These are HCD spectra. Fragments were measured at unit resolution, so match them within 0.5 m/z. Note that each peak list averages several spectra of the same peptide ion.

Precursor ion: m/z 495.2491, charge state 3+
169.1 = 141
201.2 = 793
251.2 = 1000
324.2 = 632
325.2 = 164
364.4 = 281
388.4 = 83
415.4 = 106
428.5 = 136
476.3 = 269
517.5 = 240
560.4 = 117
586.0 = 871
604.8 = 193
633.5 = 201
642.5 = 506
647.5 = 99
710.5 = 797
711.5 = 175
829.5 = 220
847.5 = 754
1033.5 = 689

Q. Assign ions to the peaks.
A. 476.3 [y4+], 710.5 [y6+ +SF], 847.5 [y7+ +H], 1033.5 [y8+ +W], 517.5 [y8++], 586.0 [y9++ +H], 642.5 [y10++ +L], 201.2 [b2+ +SL], 604.8 [b10++], 829.5 [y7-H2O+], 415.4 [y7-H2O++], 633.5 [y10-H2O++], 560.4 [b9-H2O++], 711.5 [y6+ iso1]

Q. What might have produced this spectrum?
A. SLLHWHSFEAEK (99%)

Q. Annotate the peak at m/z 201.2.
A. At m/z 201.2: b2+, corresponding to the first 2 residues (SL), charge 1+.

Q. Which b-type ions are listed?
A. b2 and b10.

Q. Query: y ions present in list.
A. y4, y6, y7, y8, y9 and y10.